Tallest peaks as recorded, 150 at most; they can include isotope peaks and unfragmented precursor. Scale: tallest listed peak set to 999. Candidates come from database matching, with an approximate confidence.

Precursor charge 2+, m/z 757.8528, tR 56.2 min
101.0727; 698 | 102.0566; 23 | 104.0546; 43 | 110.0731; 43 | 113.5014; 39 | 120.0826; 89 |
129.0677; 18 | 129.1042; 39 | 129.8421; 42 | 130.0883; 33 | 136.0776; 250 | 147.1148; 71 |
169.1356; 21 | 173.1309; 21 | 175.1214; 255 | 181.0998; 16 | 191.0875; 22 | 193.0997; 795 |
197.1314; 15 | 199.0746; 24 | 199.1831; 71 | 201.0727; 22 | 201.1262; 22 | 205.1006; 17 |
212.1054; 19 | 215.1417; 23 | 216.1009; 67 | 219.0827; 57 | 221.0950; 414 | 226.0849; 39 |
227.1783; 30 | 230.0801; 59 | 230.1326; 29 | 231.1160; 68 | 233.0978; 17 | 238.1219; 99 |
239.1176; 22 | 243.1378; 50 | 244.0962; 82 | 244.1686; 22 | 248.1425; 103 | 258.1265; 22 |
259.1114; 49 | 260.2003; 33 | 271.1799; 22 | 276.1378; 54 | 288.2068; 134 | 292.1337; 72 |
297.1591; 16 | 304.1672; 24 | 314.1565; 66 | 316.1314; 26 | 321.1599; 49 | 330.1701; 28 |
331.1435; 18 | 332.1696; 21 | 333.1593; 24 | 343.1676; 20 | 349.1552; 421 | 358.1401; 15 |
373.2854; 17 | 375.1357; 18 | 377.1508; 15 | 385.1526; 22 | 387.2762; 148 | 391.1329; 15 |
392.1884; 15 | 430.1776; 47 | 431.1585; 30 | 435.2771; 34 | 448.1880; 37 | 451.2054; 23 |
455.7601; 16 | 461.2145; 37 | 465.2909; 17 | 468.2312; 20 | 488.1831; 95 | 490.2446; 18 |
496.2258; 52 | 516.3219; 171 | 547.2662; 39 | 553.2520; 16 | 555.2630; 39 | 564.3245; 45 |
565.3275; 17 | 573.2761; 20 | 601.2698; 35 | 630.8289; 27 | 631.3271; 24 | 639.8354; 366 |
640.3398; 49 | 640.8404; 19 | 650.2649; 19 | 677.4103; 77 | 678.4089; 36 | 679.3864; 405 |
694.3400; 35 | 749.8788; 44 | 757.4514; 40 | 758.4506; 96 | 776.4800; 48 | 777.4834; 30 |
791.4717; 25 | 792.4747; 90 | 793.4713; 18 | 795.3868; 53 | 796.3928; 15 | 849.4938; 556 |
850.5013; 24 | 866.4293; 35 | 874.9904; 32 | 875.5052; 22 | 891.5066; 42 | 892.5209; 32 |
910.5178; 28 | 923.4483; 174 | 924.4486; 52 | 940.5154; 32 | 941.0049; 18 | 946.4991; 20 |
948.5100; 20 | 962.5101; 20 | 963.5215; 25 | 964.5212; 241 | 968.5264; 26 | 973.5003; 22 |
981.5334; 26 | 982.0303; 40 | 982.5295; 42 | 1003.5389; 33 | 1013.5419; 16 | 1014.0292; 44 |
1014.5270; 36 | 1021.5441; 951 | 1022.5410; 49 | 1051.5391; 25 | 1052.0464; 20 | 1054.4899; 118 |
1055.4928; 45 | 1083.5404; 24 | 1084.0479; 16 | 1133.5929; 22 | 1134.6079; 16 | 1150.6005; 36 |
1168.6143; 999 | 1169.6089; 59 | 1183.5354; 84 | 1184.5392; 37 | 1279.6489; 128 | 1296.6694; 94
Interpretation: MSIEMGATFGWER
Certainty: probable
Other candidates: n/a
Modifications: none; Intensity explained: 11%; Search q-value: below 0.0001; Protein match: Transketolase (tkt, A0AAW8R8E8); Protein positions: 610-622; Species: Carnobacterium divergens; Measured neutral mass: 1513.691 Da; Order taken from the database: M1-S2
Fragment matches:
y1: 175.1214
y2: 304.1672
y3: 490.2446
y4: 547.2662
y5: 694.3400
y6: 795.3868
y7: 866.4293
y8: 923.4483
y9: 1054.4899
y10: 1183.5354
b2: 219.0827
b3: 332.1696
b4: 461.2145
b2-H2O: 201.0727
b3-H2O: 314.1565
a2: 191.0875
E immonium: 102.0566
M immonium: 104.0546
F immonium: 120.0826
y6 iso1: 796.3928
y8 iso1: 924.4486
y9 iso1: 1055.4928
y10 iso1: 1184.5392
Likely interfering peptide: FANDVYLDVSFPK/2 at m/z 757.89, with y1 147.1148, y2 244.1686, b3 333.1593, b4 448.1880, y8 968.5264, y11 1296.6694

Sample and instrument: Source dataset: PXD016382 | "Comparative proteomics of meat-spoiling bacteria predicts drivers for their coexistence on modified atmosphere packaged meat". Sample conditions: material: bacterial cells; medium: meat simulation medium; time: exponential growth phase. Protease used: trypsin. The fragmentation method was HCD, and the measurements were made on Q Exactive HF-X.